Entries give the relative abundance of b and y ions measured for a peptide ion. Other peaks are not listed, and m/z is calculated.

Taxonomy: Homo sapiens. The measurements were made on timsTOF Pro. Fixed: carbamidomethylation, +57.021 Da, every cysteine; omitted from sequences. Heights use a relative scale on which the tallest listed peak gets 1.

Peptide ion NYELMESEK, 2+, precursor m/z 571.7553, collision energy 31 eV
278.114|0.273 "b2+", 363.187|0.209 "y3+", 407.156|0.190 "b3+", 492.230|0.326 "y4+"
623.271|0.415 "y5+", 736.355|0.520 "y6+", 865.397|1.000 "y7+", 1028.460|0.063 "y8+"

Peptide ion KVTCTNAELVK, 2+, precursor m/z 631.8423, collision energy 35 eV
246.181|1.000 "y2+", 359.265|0.908 "y3+", 488.308|0.312 "y4+", 559.345|0.578 "y5+"
673.388|0.569 "y6+", 704.340|0.459 "b6+", 774.436|0.083 "y7+", 775.377|0.624 "b7+"
904.419|0.413 "b8+", 934.466|0.798 "y8+", 1017.503|0.092 "b9+", 1035.514|0.587 "y9+"
1116.572|0.679 "b10+", 1134.582|0.542 "y10+"

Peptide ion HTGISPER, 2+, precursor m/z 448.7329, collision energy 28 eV
296.135|0.828 "b3+", 401.214|1.000 "y3+", 601.330|0.748 "y5+", 658.352|0.778 "y6+"
722.347|0.677 "b7+", 759.400|0.636 "y7+"

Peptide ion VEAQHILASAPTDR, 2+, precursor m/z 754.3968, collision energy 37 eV
290.146|0.439 "y2+", 488.246|0.476 "y4+", 559.283|1.000 "y5+", 565.273|0.693 "b5+"
646.315|0.349 "y6+", 678.357|0.184 "b6+", 717.353|0.708 "y7+", 791.441|0.396 "b7+"
830.437|0.877 "y8+", 862.478|0.212 "b8+", 943.521|0.547 "y9+", 949.510|0.439 "b9+"
1020.547|0.241 "b10+", 1080.580|0.594 "y10+", 1279.675|0.231 "y12+"

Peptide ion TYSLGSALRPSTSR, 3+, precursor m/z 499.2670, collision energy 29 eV
262.151|0.190 "y2+", 265.118|0.197 "b2+", 352.150|0.140 "b3+", 450.231|0.164 "y4+"
465.234|0.148 "b4+", 487.773|0.188 "y9++", 516.283|0.489 "y10++", 547.283|0.365 "y5+"
572.825|0.103 "y11++", 616.341|1.000 "y12++", 617.825|0.054 "b12++", 697.873|0.145 "y13++"
816.469|0.147 "y7+", 974.538|0.070 "y9+", 1031.559|0.091 "y10+"